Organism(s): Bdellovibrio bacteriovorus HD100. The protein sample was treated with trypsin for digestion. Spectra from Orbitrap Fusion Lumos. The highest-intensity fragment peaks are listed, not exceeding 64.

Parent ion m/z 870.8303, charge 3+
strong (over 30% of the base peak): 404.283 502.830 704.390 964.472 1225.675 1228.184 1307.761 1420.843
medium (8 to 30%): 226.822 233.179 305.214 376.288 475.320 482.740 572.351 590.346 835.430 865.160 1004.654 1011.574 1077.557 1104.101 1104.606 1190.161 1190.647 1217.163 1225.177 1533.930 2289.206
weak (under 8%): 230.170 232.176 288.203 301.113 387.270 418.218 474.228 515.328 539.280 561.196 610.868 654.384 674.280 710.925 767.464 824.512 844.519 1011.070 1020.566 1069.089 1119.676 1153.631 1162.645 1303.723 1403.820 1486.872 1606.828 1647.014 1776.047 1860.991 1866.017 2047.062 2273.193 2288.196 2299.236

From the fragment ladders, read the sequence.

The precursor ion (m/z 870.8303, charge 3+) has a neutral mass of 2609.469 Da.

Here is the y series, read from the C-terminus and starting from water plus a proton (19.018):
y2 288.203: +269.185 = perhaps L/I + R (order unknown)
y3 387.270: +99.067 = V
y4 515.328: +128.058 = Q
y5 572.351: +57.023 = G
y6 1004.654: +432.303 = K(+304.21)
y7 1119.676: +115.022 = D
y9 1307.761: +188.085 = perhaps S + T (order unknown)
y10 1420.843: +113.082 = L/I
y11 1533.930: +113.087 = L/I
y12 1647.014: +113.084 = L/I
y13 1776.047: +129.033 = E
From the final y ion to the full peptide (MH+): 834.43 = a stretch of undetermined residues

b fragments, read from the N-terminus, starting with one proton (1.007):
b1 404.283: +403.276 = V with the terminal +304.21
b2 475.320: +71.037 = A
b3 590.346: +115.026 = D
b4 704.390: +114.044 = N
b5 835.430: +131.040 = M
b6 964.472: +129.042 = E
b7 1077.557: +113.085 = L/I
b8 1190.647: +113.090 = L/I
b9 1303.723: +113.076 = L/I
b? 1606.828: +303.105 = a stretch of undetermined residues

Partial sequence: [+304.2071]-VADNMELLL<gap 188.085>DK[+304.2071]GQV<gap 269.185>. Each L may be isoleucine.

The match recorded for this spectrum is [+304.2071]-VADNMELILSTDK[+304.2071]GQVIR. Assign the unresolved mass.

Gap 188.085 -> ST (188.080)
Gap 269.185 -> IR (269.185)
The whole peptide comes to 2609.471 Da, against 2609.469 measured.

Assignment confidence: firm, 99%
Peaks accounted for:
ion	m/z
y2	288.203
ADN internal	301.113
tag ion	305.214
a1	376.288
y3	387.270
b1	404.283
b2	475.320
y6(2+)	502.830
y4	515.328
y5	572.351
b3	590.346
y8(2+)	610.868
y9(2+)	654.384
b4	704.390
y10(2+)	710.925
y11(2+)	767.464
b5	835.430
parent-17(3+)	865.160
b6	964.472
y6	1004.654
y15(2+)	1011.070
y15(2+) iso1	1011.574
b7	1077.557
y17(2+)	1104.101
y17(2+) iso1	1104.606
y7	1119.676
b16-17(2+)	1153.631
a8	1162.645
b8	1190.647
b9	1303.723
y9	1307.761
y10-17	1403.820
y10	1420.843
y11	1533.930
b12	1606.828
y12	1647.014
y13	1776.047